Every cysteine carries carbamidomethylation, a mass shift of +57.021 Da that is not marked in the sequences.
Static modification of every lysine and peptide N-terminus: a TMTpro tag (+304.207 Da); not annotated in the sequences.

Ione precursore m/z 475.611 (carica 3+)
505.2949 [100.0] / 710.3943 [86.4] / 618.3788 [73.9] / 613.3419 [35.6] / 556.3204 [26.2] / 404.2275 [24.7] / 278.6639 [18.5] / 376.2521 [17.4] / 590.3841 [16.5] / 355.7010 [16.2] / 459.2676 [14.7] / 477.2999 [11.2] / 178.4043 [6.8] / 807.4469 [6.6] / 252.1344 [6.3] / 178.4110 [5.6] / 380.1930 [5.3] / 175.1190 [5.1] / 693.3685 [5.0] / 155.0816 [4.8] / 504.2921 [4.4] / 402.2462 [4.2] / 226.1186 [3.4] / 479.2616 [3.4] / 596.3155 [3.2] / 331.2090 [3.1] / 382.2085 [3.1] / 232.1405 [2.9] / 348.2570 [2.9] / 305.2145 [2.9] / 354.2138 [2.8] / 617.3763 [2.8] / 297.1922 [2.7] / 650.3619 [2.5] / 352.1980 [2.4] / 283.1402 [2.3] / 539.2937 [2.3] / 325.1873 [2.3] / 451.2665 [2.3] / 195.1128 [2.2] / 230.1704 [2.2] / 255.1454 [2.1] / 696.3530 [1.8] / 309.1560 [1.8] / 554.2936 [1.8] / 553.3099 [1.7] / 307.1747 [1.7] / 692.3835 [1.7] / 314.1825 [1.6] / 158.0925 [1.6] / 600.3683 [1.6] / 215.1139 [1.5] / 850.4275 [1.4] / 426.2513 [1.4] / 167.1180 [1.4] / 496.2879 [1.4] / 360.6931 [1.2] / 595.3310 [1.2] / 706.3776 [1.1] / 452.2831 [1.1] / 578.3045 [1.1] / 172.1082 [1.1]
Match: AELPPGPGAVGR [confident]
PTMs: only the fixed ones | Molecular formula: C57[13C]7H106N16[15N]2O18 | Calculated monoisotopic mass: 1423.8108 Da | Intensity explained: 91% | Bond coverage: 11 of 11 | Order not fixed by the main ion series: none
Matched peaks:
155.0816  internal PG
158.0925  y1-NH3+
167.1180  internal PP-CO
175.1190  y1+
195.1128  internal PP
215.1139  y2-NH3+
226.1186  internal PGA
232.1405  y2+
252.1344  internal PPG
278.6639  y6++
283.1402  internal GPGA
305.2145  whole tag
307.1747  y7++
309.1560  internal PGPG
314.1825  y3-NH3+
325.1873  internal PGAV
331.2090  y3+
348.2570  a1+
355.7010  y8++
376.2521  b1+
380.1930  internal PGPGA
382.2085  internal PGAVG
402.2462  y4+
404.2275  y9++
459.2676  y5+
477.2999  a2+
479.2616  internal PGPGAV
505.2949  b2+
539.2937  y6-NH3+
556.3204  y6+
590.3841  a3+
596.3155  y7-NH3+
600.3683  b3-H2O+
613.3419  y7+
618.3788  b3+
693.3685  y8-NH3+
710.3943  y8+
807.4469  y9+

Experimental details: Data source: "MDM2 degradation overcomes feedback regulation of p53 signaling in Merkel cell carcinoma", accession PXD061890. Organism of origin: Homo sapiens. Proteins were digested with trypsin. MS/MS on Orbitrap Fusion Lumos, fragmentation by HCD.